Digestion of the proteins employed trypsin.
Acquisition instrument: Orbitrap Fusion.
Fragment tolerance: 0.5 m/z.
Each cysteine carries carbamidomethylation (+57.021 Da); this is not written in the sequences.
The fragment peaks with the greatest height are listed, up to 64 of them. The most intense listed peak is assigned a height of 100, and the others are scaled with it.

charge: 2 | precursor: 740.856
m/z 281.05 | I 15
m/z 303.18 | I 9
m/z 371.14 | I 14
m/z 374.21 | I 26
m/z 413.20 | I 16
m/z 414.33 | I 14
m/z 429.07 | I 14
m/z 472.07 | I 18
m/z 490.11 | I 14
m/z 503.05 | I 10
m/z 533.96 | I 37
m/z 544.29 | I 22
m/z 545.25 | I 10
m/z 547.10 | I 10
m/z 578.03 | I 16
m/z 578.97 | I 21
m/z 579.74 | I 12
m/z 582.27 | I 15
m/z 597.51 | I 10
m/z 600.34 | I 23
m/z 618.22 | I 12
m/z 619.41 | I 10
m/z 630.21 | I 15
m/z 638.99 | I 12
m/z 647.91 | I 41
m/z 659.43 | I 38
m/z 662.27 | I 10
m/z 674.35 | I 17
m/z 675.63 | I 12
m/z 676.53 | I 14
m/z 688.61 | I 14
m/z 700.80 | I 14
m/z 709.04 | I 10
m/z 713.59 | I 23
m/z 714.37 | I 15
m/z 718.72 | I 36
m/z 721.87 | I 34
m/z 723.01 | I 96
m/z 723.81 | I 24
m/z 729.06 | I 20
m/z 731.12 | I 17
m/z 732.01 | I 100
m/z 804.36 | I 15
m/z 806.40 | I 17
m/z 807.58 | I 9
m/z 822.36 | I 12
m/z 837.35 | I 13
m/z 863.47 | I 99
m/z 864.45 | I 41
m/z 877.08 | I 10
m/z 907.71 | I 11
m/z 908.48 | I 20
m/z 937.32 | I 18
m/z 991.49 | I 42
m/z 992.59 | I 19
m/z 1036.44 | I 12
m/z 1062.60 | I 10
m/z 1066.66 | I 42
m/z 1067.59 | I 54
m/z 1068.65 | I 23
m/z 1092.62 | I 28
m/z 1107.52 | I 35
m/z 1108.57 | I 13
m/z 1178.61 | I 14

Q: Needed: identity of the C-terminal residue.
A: Arginine [R].

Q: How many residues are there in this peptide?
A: The peptide is 14 residues long.

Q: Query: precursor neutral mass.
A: From (m/z − 1.00728) × 2 we get 1479.697 Da.

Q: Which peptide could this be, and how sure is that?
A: GETTTQGFDGLAQR 99%

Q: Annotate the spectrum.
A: {"303.18": "y2", "371.14": "b4-18", "374.21": "y3", "490.11": "b5", "544.29": "y5", "545.25": "y5 M+1", "597.51": "y11^2", "600.34": "b6-18", "618.22": "b6", "647.91": "y12^2", "659.43": "y6", "732.01": "precursor-18^2", "804.36": "b8-18", "806.40": "y7", "807.58": "y7 M+1", "822.36": "b8", "863.47": "y8", "864.45": "y8 M+1", "937.32": "b9", "991.49": "y9", "992.59": "y9 M+1", "1092.62": "y10", "1107.52": "b11", "1108.57": "b11 M+1", "1178.61": "b12"}